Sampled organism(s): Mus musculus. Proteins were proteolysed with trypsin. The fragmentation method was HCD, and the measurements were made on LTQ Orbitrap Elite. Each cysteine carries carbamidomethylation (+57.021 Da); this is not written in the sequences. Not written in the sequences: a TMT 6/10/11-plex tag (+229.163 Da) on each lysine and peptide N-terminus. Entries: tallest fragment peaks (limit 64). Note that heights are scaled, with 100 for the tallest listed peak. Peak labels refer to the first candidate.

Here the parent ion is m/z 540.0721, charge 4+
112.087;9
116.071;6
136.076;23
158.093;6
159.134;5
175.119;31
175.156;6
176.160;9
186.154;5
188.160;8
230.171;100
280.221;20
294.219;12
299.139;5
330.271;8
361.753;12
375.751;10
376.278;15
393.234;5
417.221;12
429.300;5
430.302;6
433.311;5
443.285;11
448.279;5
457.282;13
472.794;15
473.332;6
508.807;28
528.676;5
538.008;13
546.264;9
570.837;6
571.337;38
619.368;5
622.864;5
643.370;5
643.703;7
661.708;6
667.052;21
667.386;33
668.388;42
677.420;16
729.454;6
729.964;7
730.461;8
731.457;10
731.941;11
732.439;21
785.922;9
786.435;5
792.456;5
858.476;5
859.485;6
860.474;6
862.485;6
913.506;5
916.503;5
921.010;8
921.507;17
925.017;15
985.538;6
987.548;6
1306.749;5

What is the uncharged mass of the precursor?
By the relation M = (m/z − 1.00728) × 4, M is 2156.259 Da.

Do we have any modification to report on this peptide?
No.

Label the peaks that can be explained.
y1: 175.119
y3: 417.221
y4: 546.264
y6 2+: 508.807
y8 2+: 622.864
y10 2+: 785.922
b1 2+: 294.219
b2 2+: 375.751
b3 2+: 457.282
b5 2+: 571.337
b7 3+: 538.008
y1-NH3: 158.093
b3-H2O 2+: 448.279
b6-NH3 2+: 619.368
Imm-R-NH3: 112.087
Imm-Y: 136.076
cleaved tag: 230.171

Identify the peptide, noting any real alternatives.
KYYLDLKENQR
Confidence: 0.99